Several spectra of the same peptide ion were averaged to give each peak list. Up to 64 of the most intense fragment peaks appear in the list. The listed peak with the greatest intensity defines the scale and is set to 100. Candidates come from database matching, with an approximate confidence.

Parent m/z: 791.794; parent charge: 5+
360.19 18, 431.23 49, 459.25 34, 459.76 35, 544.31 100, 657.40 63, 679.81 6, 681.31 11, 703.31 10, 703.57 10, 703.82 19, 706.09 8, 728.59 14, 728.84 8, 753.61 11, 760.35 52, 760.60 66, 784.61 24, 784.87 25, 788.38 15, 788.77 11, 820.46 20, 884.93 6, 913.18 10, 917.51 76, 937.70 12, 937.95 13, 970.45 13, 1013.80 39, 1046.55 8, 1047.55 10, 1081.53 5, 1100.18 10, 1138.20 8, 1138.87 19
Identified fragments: y3 +ANR (360.19), y4 +A (431.23), y5 +I (544.31), y6 +I (657.40), y7 +Y (820.46), y8 +P (917.51), y8 2+ (459.25), y9 +E (1046.55), b24 3+ (970.45), b27 3+ +EPY (1100.18), b13-NH3 2+ (728.84), parent-NH3 5+ (788.38), y8 2+ isotope (459.76), y9 isotope (1047.55)
ID: AHVLTHDTGYHQLVSHWLRTHC(+57.02)C(+57.02)VEPYIIAANR - weak

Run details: The sample derives from Zea mays. Fragmentation method: CID.